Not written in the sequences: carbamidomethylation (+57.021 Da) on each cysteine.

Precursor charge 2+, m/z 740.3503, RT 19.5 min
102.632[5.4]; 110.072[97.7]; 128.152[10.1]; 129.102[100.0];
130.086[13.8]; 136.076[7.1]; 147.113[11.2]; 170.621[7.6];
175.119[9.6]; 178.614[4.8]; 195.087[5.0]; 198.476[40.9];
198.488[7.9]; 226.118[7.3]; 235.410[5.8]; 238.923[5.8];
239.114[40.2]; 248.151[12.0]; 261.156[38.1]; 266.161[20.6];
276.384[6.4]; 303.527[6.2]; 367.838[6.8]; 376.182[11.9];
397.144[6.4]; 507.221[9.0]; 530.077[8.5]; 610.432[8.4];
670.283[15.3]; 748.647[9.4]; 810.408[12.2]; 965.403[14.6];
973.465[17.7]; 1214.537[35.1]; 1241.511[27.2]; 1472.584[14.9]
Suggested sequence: HKNTETVYMDNK - 99%
PTMs: none
Molecular formula: C62H98N18O22S
Matched intensity: 61%
Cleavages seen: 6 of 11
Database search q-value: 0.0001
Order not fixed by the main ion series: H1-K2, N3-V7
Ion assignments: 147.113 = y1+ +K | 261.156 = y2+ +N | 376.182 = y3+ +D | 507.221 = y4+ +M | 670.283 = y5+ +Y | 1214.537 = y10+ | 266.161 = b2+ +HK | 810.408 = b7+ | 973.465 = b8+ +Y | 129.102 = y1-H2O+ | 130.086 = y1-NH3+ | 248.151 = b2-H2O+ | 110.072 = H immonium | 136.076 = Y immonium

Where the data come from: Taxon: Schistosoma mansoni. The study maps the proteins of the esophagus and gut of adult Schistosoma mansoni to find vaccine candidates targeted by protective immunity. Dissected esophageal fragments and male heads were compared by shotgun proteomics with the posterior third of the male body, used as a reference proteome for relative quantification. Sample conditions: material: esophageal fragment; time: adult, 45 days after mouse infection. Digestion: trypsin.